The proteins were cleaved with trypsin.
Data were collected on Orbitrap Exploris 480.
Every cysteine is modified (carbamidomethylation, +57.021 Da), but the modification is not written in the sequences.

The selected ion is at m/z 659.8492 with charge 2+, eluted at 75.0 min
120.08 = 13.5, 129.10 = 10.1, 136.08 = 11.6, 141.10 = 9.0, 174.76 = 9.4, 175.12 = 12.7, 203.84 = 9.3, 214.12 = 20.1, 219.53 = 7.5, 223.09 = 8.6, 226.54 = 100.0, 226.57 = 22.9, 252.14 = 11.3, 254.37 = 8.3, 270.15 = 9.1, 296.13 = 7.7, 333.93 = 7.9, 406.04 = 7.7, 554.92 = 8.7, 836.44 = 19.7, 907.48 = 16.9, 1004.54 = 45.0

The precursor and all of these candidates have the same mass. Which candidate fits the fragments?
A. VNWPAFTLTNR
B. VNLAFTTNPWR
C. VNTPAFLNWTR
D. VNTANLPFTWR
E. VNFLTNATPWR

Option: C; peptide: VNTPAFLNWTR. b and y ion matches: 2 for A, 2 for B, 5 for C, 3 for D and 2 for E.

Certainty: 99%
Fragment assignments: y(1) = 175.12 | y(6) = 836.44 | y(7) = 907.48 | y(8) = 1004.54 | b(2) = 214.12 | imm(F) = 120.08